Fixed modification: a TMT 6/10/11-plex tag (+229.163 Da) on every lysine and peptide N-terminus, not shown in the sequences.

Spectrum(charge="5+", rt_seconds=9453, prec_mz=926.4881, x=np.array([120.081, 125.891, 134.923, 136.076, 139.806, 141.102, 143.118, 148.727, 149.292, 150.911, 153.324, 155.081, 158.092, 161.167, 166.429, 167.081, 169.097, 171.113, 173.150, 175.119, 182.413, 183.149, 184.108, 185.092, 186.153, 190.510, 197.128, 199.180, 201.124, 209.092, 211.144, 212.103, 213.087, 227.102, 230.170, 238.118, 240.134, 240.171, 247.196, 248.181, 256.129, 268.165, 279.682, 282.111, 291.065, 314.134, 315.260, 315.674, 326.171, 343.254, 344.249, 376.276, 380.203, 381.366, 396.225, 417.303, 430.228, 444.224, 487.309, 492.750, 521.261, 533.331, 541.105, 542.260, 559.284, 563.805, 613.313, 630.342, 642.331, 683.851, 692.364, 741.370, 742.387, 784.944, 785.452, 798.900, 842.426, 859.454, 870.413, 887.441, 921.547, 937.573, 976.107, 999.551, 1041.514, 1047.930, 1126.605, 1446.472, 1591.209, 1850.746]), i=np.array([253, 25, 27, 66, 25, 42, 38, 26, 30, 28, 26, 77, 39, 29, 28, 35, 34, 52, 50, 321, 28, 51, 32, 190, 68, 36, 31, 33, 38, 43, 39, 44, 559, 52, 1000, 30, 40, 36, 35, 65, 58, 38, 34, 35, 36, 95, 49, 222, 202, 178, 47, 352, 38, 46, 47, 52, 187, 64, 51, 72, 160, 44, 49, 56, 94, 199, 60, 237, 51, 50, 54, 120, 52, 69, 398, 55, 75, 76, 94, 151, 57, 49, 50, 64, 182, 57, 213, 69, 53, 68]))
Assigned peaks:
* 158.092 = y1-17
* 175.119 = y1
* 230.170 = tag ion
* 238.118 = int(PAS-18)
* 256.129 = int(PAS)
* 268.165 = int(PGL)
* 315.674 = b3^2+
* 326.171 = int(PDL)
* 396.225 = int(PGLQ)
* 444.224 = b5^2+
* 492.750 = b6^2+
* 521.261 = b7^2+
* 542.260 = y5-17
* 559.284 = y5
* 613.313 = b3-17
* 630.342 = b3
* 741.370 = b4-17
* 784.944 = y12^2+
* 785.452 = y7
* 870.413 = b5-17
* 887.441 = b5
* 999.551 = y9
* 1041.514 = b7
Best candidate: REDQEPGLQT(+79.97)PDLILSEVEDEKPKDVDLLPASER
Conf.: about even
Alternatives: REDQEPGLQTPDLILS(+79.97)EVEDEKPKDVDLLPASER (about even)
Localization is not certain.
From protein: (thale cress) hypothetical protein (At5g14120, A0A178UJV5); Location: 286-319; Species: Arabidopsis thaliana

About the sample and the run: Species sampled: Arabidopsis thaliana. The sample: material: leaf thylakoid membrane; extract: phosphopeptides (Fe3+-NTA IMAC enrichment); fraction: 03. The digestion used trypsin. Instrument used: Q Exactive.